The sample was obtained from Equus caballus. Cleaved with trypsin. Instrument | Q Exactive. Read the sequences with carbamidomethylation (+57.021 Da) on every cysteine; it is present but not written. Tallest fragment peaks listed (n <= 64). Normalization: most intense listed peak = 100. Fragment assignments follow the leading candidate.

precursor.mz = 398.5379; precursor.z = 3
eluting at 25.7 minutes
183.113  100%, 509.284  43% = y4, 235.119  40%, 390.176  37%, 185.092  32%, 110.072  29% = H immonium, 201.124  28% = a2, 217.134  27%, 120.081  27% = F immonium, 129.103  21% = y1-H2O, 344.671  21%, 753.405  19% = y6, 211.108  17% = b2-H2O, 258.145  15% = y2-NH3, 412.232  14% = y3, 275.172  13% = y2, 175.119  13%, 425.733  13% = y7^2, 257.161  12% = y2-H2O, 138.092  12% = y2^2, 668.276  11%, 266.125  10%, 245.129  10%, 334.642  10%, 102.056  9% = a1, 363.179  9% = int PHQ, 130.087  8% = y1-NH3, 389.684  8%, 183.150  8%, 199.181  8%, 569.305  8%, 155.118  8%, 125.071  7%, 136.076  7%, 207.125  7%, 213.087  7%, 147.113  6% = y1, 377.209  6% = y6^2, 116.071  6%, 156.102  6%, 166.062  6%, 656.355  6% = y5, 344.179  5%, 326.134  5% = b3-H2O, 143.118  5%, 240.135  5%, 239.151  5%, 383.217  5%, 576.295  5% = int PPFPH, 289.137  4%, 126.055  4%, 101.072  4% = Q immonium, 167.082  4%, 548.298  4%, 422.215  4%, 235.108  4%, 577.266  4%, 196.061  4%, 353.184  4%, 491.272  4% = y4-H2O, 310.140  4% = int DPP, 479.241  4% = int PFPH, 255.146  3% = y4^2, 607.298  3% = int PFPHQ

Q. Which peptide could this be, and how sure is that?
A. EVDPPFPHQK, confident, 99%

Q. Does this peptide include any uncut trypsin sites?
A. Zero missed sites.

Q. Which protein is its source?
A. Extracellular matrix protein 1 (ECM1, F6QYS3), residues 131 to 140.